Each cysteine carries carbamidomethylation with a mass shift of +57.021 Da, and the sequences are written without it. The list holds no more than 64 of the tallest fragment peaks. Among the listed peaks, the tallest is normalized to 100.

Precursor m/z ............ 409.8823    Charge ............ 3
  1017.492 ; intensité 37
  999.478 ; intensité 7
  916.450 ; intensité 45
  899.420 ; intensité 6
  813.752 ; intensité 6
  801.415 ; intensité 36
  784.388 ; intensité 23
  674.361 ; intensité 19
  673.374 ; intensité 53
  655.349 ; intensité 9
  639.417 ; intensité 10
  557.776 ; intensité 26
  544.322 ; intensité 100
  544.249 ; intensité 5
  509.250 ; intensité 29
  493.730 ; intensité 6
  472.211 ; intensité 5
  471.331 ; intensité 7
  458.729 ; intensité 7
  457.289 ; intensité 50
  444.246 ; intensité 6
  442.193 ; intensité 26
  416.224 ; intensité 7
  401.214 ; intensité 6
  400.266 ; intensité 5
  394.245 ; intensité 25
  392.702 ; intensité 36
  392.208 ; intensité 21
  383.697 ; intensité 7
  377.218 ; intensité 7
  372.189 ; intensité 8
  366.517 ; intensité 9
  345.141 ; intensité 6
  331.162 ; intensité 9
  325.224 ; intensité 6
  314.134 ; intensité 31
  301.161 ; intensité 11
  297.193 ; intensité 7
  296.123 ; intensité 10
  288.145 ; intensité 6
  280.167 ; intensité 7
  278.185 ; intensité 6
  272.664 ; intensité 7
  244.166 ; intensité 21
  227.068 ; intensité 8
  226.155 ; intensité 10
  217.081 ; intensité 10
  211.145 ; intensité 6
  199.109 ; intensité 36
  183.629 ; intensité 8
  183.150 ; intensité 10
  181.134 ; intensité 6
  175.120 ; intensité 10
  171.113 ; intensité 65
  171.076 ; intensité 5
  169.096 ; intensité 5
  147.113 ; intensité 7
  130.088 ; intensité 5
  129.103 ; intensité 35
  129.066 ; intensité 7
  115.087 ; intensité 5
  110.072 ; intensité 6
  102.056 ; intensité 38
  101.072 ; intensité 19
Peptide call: IPTDQESGRPK (prob. 99%)
Molecular formula: C51H86N16O19; Mass error: -0.4 ppm; Backbone bonds with an ion: 9 of 10; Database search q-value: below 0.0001; Taxon: Neurospora crassa; Order taken from the database: Q5-E6
Explained peaks: y5+ 544.322, internal PT-CO 171.113, y4+ 457.289, y8+ 916.450, Imm-E 102.056, y9+ 1017.492, y7-NH3++ 392.702, internal PT 199.109, y7+ 801.415, y1-H2O+ 129.103, internal PTD 314.134, y9++ 509.250, internal PTDQ 442.193, y10++ 557.776, y7-NH3+ 784.388, y2+ 244.166, y7-H2O++ 392.208, Imm-Q 101.072, internal SGR 301.161, internal TD 217.081, a2+ 183.150, y2-H2O+ 226.155, internal PTD-H2O 296.123, y6-H2O+ 655.349, y10+++ 372.189, y8++ 458.729, y1+ 147.113, y9-H2O+ 999.478, y5++ 272.664, y7++ 401.214, internal TDQ 345.141, y8-NH3+ 899.420, b2+ 211.145, y3+ 400.266, y1-NH3+ 130.088

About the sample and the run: The biological source of the sample is Neurospora crassa. The sample: strain: FGSC 2489; genotype: wild type; medium: Vogel's salts, pre-grown on 2% sucrose; treatment: D-xylose; dose: 2 mM; time: 2 minute. The enzyme used for digestion was trypsin. Spectra from Q Exactive.